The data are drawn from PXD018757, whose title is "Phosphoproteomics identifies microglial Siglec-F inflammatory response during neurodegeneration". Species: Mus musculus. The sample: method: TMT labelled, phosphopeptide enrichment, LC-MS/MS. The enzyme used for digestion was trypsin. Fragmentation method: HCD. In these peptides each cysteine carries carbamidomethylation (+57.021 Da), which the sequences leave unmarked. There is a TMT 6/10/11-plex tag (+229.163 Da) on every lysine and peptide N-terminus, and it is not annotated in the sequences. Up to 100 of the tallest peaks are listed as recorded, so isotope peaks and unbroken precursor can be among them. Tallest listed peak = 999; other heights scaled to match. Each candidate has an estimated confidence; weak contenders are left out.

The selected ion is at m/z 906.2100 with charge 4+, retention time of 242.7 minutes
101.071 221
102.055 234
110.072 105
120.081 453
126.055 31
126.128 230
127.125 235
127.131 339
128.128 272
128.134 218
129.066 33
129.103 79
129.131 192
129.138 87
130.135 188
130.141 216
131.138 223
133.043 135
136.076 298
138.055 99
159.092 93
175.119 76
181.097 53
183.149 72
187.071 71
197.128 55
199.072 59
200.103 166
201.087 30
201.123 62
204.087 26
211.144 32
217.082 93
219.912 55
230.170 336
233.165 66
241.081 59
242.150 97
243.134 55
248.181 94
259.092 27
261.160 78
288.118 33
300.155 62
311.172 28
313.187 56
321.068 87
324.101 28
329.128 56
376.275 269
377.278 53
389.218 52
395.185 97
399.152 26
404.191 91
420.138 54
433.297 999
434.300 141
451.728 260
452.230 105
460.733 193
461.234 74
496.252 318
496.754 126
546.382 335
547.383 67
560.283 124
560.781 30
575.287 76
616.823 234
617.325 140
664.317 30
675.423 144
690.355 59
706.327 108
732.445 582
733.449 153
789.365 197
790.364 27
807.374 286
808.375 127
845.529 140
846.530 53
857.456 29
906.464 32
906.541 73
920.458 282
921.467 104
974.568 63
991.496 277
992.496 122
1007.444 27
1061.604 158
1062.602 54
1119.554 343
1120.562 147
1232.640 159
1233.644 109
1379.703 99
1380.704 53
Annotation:
ion	m/z
y_1	376.275
y_2	433.297
y_3	546.382
y_4	675.423
y_5	732.445
y_6	845.529
y_7	974.568
y_8	1061.604
b_3	575.287
b_4	706.327
b_5	807.374
b_6	920.458
b_7	991.496
b_8	1119.554
b_9	1232.640
b_10	1379.703
b_5-H2O	789.365
internal GE	187.071
internal SE-H2O	199.072
internal AQ	200.103
internal EA	201.087
internal SE	217.082
internal LF-CO	233.165
internal EE-H2O	241.081
internal QL	242.150
internal EL	243.134
internal EE	259.092
internal LF	261.160
internal SEA	288.118
internal ELG	300.155
internal LAQ	313.187
internal CC	321.068
internal YC	324.101
internal QLF	389.218
internal CCV	420.138
imm(Q)	101.071
imm(E)	102.055
imm(F)	120.081
imm(C(cam))	133.043
imm(Y)	136.076
cleaved tag	230.170
tag reporter	126.128
tag reporter	127.125
tag reporter	127.131
tag reporter	128.128
tag reporter	128.134
tag reporter	129.131
tag reporter	129.138
tag reporter	130.135
tag reporter	130.141
tag reporter	131.138
y_1 iso1	377.278
y_2 iso1	434.300
y_3 iso1	547.383
y_5 iso1	733.449
b_5-H2O iso1	790.364
b_5 iso1	808.375
y_6 iso1	846.530
b_6 iso1	921.467
b_7 iso1	992.496
y_8 iso1	1062.602
b_8 iso1	1120.562
b_9 iso1	1233.644
b_10 iso1	1380.704
Best candidate: SEEMTLAQLFLQSEAAYCCVSELGELGK (0.99)
Chemical formula: C151[13C]8H255N35[15N]2O52S3 | Theoretical neutral mass: 3620.7818 Da | Mass error: +8.0 ppm | Share of listed intensity explained: 78% | Backbone bonds with an ion: 16 of 27 | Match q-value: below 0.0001 | Protein match: V-type proton ATPase 116 kDa subunit a 1 (Atp6v0a1, Q9Z1G4) | Position in protein: 7-34 | Measured neutral mass: 3620.811 Da